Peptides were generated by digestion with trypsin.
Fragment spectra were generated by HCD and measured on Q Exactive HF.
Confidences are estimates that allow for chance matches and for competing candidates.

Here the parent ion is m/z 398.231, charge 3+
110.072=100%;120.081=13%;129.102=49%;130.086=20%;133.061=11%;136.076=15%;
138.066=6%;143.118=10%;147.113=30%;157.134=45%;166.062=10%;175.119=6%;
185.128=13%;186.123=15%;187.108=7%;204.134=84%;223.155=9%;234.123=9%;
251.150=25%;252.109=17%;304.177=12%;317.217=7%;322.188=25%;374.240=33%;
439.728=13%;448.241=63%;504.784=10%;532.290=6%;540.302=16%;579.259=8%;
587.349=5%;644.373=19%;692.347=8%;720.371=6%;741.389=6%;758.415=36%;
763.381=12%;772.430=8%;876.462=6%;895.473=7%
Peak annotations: y1 = 147.113, y2 = 204.134, y3 = 317.217, y4 = 374.240, y7 = 587.349, y8 = 644.373, y9 = 758.415, y10 = 895.473, y10^2 = 448.241, y11^2 = 504.784, y12^2 = 540.302, b2 = 185.128, b10 = 876.462, y1-H2O = 129.102, y1-NH3 = 130.086, y2-H2O = 186.123, y2-NH3 = 187.108, y9-NH3 = 741.389, y10-NH3^2 = 439.728, b5-NH3 = 532.290, a2 = 157.134, internal LH-CO = 223.155, internal LH = 251.150, internal HN = 252.109, internal ALH = 322.188, imm(H) = 110.072
Ranked matches:
* IALHNGGGVGIGK | confident, 99%
Cleavages seen: 10 of 12
Cleavage: one end was not made by the enzyme